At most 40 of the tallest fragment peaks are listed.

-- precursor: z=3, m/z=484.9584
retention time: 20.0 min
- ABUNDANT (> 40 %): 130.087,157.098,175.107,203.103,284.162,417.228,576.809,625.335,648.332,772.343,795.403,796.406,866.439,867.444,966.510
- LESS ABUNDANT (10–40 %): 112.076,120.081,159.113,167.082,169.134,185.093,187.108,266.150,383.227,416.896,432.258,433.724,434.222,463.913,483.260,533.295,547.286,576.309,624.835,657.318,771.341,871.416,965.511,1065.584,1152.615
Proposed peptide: AVRPLIVVENGASK
Assignment confidence: 0.60
Alternative assignments: -
Peak annotations: 130.087 y(1)-NH3
Looks chimeric with: TTPSVVAFTDKER, 3+, precursor 484.26. Ions: 203.103 b(2), 432.258 y(3), 547.286 y(4), 648.332 y(5), 795.403 y(6), 866.439 y(7), 965.511 y(8)

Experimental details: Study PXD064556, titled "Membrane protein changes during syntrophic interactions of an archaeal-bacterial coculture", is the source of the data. Species listed for the study: Nitratidesulfovibrio vulgaris str. Hildenborough and Methanococcus maripaludis S2. Sample conditions: material: whole cells; medium: CCMA medium, anaerobic, 37 °C; time: stationary phase. Proteolytic enzyme: trypsin. Run on Orbitrap Exploris 480, fragmented with HCD.